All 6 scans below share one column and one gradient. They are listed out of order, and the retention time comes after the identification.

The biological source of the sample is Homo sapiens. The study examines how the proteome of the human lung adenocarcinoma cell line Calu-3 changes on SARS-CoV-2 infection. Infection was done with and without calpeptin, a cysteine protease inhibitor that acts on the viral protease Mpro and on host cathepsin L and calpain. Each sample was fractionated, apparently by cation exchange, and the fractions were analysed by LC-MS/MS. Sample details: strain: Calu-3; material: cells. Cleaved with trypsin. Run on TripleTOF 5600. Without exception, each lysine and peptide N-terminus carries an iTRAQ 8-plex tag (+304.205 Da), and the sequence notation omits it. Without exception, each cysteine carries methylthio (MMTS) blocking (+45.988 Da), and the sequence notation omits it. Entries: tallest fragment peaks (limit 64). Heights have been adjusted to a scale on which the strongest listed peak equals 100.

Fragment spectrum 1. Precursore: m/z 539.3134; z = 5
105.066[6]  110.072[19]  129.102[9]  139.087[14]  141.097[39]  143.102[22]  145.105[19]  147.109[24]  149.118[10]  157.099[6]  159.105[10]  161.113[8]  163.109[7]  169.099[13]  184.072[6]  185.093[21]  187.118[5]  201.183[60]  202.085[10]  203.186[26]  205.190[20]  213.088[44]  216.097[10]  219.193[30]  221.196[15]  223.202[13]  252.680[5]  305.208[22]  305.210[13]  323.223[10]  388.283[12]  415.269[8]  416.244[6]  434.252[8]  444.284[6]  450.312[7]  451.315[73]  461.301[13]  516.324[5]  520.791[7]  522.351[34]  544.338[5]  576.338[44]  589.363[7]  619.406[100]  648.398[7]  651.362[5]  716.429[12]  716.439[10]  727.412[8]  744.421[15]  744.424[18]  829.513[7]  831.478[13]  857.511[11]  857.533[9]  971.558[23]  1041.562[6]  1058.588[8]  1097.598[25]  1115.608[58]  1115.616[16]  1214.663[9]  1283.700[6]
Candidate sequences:
  RDPALNSGVSQKPDPAK - 0.99
What each peak is: 185.093 int(DP-CO) | 213.088 int(DP) | 216.097 int(SQ) | 305.210 tag ion | 416.244 y5²⁺ | 451.315 y1 | 520.791 b7-H2O²⁺ | 522.351 y2 | 576.338 b2 | 619.406 y3 | 648.398 int(SQK) | 651.362 b10²⁺ | 716.429 y4-H2O | 727.412 b4-NH3 | 744.424 b4 | 829.513 a5 | 831.478 y5 | 857.511 b5 | 971.558 b6 | 1041.562 b7-NH3 | 1058.588 b7 | 1097.598 b8-H2O | 1115.608 b8 | 1214.663 b9 | 1283.700 b10-H2O
Eluted at 28.7 min

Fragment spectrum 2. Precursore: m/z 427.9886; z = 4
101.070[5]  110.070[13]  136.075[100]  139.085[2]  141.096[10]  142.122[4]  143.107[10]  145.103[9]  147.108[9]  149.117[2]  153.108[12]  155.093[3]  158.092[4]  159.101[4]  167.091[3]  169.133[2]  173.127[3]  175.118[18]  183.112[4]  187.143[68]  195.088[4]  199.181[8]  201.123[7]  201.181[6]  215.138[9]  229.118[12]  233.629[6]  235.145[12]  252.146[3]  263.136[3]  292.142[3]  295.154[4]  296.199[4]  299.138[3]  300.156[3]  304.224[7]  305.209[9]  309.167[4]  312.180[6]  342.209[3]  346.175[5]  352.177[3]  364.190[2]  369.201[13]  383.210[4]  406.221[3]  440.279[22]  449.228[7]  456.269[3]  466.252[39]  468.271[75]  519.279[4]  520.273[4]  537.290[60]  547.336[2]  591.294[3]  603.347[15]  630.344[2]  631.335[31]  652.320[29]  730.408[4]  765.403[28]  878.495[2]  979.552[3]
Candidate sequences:
  YYVTIIDAPGHR - 0.99
What each peak is: 110.070 immonium H | 136.075 immonium Y | 158.092 y1-NH3 | 173.127 int(VT-CO) | 175.118 y1 | 183.112 int(VT-H2O) | 187.143 int(TI-CO) | 195.088 int(GH) | 201.123 int(VT) | 215.138 int(TI) | 229.118 int(ID) | 233.629 y4²⁺ | 292.142 int(PGH) | 295.154 y2-NH3 | 300.156 int(IDA) | 312.180 y2 | 346.175 int(YVT-H2O) | 352.177 y3-NH3 | 364.190 int(YVT) | 369.201 y3 | 383.210 y7²⁺ | 440.279 a1 | 449.228 y4-NH3 | 466.252 y4 | 468.271 b1 | 537.290 y5 | 603.347 a2 | 631.335 b2 | 652.320 y6 | 730.408 b3 | 765.403 y7 | 878.495 y8
Eluted at 40.6 min

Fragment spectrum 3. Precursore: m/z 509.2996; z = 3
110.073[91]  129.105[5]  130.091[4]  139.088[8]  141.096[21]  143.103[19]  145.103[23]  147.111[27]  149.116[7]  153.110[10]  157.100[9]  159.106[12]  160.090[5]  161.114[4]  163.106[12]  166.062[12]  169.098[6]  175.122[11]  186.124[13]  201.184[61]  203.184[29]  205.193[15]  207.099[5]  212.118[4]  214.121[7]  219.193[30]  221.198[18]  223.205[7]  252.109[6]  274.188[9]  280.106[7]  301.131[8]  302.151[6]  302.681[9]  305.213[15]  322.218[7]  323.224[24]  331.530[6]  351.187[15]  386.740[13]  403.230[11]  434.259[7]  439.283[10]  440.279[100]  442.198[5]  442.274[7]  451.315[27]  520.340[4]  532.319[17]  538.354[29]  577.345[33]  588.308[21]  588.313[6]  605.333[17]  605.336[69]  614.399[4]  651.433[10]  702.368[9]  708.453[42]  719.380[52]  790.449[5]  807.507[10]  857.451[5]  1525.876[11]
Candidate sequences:
  YHNVGLSK - 0.99
What each peak is: 110.073 immonium H | 186.124 int(NV-CO) | 214.121 int(NV) | 252.109 int(HN) | 305.213 tag ion | 351.187 b3-H2O²⁺ | 440.279 a1 | 451.315 y1 | 520.340 y2-H2O | 538.354 y2 | 577.345 a2 | 605.336 b2 | 651.433 y3 | 708.453 y4 | 719.380 b3 | 857.451 b5-H2O
Eluted at 25.9 min

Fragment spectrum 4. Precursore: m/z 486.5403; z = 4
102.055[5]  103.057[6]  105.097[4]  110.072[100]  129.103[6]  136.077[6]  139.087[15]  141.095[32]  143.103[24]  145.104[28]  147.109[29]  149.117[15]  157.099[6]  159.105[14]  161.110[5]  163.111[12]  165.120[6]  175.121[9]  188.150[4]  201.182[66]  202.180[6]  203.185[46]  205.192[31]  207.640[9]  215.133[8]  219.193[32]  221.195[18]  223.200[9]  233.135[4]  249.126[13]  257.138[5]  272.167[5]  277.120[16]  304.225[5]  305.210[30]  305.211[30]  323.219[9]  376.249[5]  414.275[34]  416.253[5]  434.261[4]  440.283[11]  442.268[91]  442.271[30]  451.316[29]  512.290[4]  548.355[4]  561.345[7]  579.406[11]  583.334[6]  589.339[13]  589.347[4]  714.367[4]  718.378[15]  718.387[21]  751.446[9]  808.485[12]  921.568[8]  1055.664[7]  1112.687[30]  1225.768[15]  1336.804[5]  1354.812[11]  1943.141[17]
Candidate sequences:
  HFELGGDKK - 0.99
What each peak is: 102.055 immonium E | 110.072 immonium H | 305.211 tag ion | 414.275 a1 | 442.271 b1 | 451.316 y1 | 561.345 a2 | 589.339 b2 | 718.378 b3 | 751.446 y8²⁺ | 1055.664 y4 | 1112.687 y5 | 1225.768 y6 | 1336.804 y7-H2O | 1354.812 y7 | 1943.141 prec
Eluted at 29.3 min

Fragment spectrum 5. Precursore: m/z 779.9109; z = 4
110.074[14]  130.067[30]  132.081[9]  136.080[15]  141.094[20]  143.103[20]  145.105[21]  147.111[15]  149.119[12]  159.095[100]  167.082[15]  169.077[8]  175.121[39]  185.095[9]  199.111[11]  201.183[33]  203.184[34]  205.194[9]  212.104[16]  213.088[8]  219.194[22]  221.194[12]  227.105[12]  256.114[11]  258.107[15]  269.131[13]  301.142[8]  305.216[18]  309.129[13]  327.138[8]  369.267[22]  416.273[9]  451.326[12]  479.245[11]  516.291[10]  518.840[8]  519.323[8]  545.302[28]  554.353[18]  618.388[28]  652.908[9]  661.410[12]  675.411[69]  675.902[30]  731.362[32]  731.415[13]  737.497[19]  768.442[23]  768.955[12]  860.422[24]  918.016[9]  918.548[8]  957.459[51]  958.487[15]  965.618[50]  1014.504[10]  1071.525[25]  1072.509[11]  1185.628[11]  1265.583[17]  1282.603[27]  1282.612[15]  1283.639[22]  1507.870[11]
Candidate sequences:
  KIDAAQNWLADPNGGPEGEEQIR - 0.99
What each peak is: 159.095 immonium W | 175.121 y1 | 212.104 int(GGP) | 305.216 tag ion | 369.267 b1²⁺ | 479.245 y8²⁺ | 518.840 b4²⁺ | 545.302 y4 | 554.353 b5²⁺ | 618.388 b6²⁺ | 675.411 b7²⁺ | 731.362 y6 | 768.442 b8²⁺ | 860.422 y7 | 918.016 b11²⁺ | 957.459 y8 | 965.618 b3 | 1014.504 y9 | 1071.525 y10 | 1265.583 y12-NH3 | 1282.603 y12
Eluted at 43.8 min

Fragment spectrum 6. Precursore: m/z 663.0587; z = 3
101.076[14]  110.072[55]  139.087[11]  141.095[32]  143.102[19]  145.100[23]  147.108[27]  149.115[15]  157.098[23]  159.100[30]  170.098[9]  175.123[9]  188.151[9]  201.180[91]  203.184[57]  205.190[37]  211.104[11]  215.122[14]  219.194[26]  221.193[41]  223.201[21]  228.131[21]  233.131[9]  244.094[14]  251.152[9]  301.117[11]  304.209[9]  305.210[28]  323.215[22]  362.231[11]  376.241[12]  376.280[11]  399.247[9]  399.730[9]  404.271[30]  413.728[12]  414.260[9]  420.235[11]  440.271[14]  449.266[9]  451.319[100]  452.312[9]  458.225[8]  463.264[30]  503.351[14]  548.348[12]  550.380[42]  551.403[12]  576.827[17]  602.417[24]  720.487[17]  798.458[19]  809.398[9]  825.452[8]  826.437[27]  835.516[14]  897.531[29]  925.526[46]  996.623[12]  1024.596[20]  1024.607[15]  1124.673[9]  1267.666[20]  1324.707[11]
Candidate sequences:
  RFSMVVQDGIVK - 0.99
What each peak is: 305.210 tag ion | 413.728 b4²⁺ | 451.319 y1 | 463.264 b5²⁺ | 550.380 y2 | 576.827 b7²⁺ | 720.487 y4 | 835.516 y5 | 897.531 a5 | 925.526 b5 | 1024.596 b6 | 1267.666 b8 | 1324.707 b9
Eluted at 39.8 min